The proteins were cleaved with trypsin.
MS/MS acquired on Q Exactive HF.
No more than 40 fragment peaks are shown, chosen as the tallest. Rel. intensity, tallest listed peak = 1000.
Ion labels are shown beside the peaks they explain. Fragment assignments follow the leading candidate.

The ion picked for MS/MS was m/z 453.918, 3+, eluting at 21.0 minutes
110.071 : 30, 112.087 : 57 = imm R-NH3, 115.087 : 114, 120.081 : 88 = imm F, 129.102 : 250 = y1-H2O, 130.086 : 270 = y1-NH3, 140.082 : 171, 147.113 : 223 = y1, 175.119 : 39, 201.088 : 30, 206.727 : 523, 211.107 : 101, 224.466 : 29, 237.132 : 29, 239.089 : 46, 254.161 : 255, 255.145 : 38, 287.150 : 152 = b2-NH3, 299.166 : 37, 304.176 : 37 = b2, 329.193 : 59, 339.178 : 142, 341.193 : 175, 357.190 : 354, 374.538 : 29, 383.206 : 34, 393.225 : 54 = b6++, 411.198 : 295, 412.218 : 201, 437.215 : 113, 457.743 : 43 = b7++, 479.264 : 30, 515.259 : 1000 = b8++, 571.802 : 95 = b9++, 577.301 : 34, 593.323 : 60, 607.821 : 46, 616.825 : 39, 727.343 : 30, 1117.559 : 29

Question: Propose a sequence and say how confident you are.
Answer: FRPLRDEDIAK (prob. 99%)

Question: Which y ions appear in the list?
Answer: y1.

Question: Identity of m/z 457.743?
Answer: The identity of the m/z 457.743 peak is b7++: the first 7 residues (FRPLRDE), charge 2+.

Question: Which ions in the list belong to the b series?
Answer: b2, b6, b7, b8 and b9.

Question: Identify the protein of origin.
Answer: Replication factor C small subunit (rfcS, Q8U4J3), residues 691 to 701.